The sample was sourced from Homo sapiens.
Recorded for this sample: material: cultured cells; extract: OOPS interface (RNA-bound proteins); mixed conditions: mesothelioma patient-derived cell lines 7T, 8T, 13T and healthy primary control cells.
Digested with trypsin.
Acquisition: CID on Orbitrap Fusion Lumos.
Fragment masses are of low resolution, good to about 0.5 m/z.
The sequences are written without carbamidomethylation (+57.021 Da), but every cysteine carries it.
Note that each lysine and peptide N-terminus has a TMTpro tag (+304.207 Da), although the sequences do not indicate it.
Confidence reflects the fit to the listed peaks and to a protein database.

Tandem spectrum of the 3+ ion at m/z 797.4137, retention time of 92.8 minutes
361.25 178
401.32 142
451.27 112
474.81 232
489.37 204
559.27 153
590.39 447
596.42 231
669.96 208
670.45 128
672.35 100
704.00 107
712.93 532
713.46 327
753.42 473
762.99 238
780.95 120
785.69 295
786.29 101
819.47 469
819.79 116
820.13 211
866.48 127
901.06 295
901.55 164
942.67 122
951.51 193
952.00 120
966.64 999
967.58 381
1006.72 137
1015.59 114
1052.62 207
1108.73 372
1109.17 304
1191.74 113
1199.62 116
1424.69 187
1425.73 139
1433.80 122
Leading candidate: TLQATFPGAFGELYTQN[Deamidated]AR
Confidence in the match: 0.80
Close rivals: TLQATFPGAFGELYTQ[Deamidated]NAR (confidence 0.05)
The fragments leave the site open.
From protein: Glypican-1 (GPC1, P35052); Protein positions: 121-139; Species: Homo sapiens; Precursor neutral mass: 2389.219 Da
Peak assignments (best match):
361.25  y3
489.37  y4
590.39  y5
596.42  b9++
669.96  b10++
704.00  y13-H2O++
712.93  y13++
753.42  y6
762.99  b12++
786.29  y14++
819.79  b13++
866.48  y7
901.06  b14++
942.67  b15-H2O++
951.51  b15++
966.64  b6
967.58  b6 isotope
1006.72  b16-H2O++
1015.59  b16++
1052.62  y9
1108.73  b18++
1191.74  b9
1199.62  y10
1424.69  y13
1425.73  y13 isotope